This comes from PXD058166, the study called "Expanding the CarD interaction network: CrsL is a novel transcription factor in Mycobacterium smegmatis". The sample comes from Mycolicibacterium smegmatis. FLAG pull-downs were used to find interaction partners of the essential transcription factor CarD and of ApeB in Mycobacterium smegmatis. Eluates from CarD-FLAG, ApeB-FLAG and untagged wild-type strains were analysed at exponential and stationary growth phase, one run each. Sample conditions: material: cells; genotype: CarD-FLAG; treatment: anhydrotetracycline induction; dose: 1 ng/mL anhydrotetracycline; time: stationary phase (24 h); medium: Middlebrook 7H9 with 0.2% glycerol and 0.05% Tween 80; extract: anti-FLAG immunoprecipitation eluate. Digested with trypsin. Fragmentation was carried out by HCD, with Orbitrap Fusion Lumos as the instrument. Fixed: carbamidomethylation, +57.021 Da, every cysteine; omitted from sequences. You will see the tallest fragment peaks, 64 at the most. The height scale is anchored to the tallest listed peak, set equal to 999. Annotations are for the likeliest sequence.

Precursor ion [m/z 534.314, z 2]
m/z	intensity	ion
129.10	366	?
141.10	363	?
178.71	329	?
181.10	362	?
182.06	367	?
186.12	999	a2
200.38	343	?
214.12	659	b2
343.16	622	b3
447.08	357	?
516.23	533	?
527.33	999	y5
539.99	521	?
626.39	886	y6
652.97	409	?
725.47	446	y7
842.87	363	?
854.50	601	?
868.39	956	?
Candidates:
1. NVEVVGVPVR - 0.90
Modifications: none; Monoisotopic mass: 1066.6135 Da; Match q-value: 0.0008; Source protein: UDP-N-acetylglucosamine--N-acetylmuramyl-(pentapeptide) pyrophosphoryl-undecaprenol N-acetylglucosamine transferase (murG, A0R016); Precursor neutral mass: 1066.613 Da